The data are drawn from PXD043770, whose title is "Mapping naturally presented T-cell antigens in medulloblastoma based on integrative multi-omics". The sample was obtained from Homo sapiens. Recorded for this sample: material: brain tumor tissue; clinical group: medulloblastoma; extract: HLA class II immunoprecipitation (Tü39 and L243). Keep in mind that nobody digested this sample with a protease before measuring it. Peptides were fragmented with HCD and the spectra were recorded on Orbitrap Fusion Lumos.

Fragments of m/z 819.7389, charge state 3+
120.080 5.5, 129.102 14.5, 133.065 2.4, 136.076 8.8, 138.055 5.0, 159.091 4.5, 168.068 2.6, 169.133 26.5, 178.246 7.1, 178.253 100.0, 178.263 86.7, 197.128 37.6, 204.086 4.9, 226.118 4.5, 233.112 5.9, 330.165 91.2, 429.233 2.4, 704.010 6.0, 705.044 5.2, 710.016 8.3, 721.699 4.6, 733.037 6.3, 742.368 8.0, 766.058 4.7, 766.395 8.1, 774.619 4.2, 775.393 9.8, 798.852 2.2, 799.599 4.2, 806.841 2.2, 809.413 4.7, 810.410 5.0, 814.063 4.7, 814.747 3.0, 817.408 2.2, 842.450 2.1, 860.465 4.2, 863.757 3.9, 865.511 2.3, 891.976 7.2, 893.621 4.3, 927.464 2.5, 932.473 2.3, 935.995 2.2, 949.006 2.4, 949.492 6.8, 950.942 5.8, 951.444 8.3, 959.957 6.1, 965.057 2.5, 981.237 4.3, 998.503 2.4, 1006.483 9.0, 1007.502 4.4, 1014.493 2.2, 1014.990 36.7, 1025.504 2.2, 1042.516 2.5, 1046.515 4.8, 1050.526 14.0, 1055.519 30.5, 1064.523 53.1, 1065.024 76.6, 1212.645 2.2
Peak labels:
159.09: immonium W
233.11: y2
330.17: y3
429.23: y4
814.06: precursor-NH3³⁺
949.01: y16²⁺
950.94: b17²⁺
951.44: b17²⁺+i
1006.48: b18-NH3²⁺
1014.99: b18²⁺
1055.52: b19-H2O²⁺
1064.52: b19²⁺
1065.02: b19²⁺+i
Candidates, best first:
* DDDGTGQKQIWRIEGSNKVPVD, 60%
Observed mass: 2456.195 Da